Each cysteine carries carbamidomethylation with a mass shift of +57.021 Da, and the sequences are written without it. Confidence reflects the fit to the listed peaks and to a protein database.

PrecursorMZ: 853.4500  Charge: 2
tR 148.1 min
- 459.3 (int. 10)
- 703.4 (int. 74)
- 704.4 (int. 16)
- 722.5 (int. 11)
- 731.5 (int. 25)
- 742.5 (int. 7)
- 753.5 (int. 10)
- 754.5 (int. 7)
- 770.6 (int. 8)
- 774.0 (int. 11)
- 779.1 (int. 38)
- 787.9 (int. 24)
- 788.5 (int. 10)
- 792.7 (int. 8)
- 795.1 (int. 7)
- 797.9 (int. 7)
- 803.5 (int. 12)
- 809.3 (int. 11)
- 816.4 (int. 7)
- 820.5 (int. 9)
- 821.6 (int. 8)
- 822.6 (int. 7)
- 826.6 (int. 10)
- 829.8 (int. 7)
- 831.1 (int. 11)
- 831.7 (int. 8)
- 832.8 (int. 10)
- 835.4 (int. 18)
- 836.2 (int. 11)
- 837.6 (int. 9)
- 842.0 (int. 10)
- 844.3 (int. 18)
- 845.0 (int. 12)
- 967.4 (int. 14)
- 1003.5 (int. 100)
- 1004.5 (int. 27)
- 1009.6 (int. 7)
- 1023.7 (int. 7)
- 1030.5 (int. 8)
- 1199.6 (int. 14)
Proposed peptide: RQAFQGDSIPVFDLL [0.90]
Mods: none | Molecular formula: C78H120N20O23 | Share of listed intensity explained: 57% | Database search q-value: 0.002 | Protein's organism: Homo sapiens | Neutral mass: 1704.885 Da
Fragment ions: {"703.4": "y6", "704.4": "y6 M+1", "731.5": "b13++", "779.1": "b14-H2O++", "787.9": "b14++", "803.5": "b7", "816.4": "y7", "844.3": "prec-H2O++", "1003.5": "b9", "1004.5": "b9 M+1", "1199.6": "b11"}

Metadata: Material from Homo sapiens was analysed. Recorded for this sample: method: Orbitrap Fusion Lumos, chymotrypsin digest, CID. For digestion, chymotrypsin was used. The experiment used CID for fragmentation. Low-resolution MS/MS; allow 0.5 m/z on fragment masses.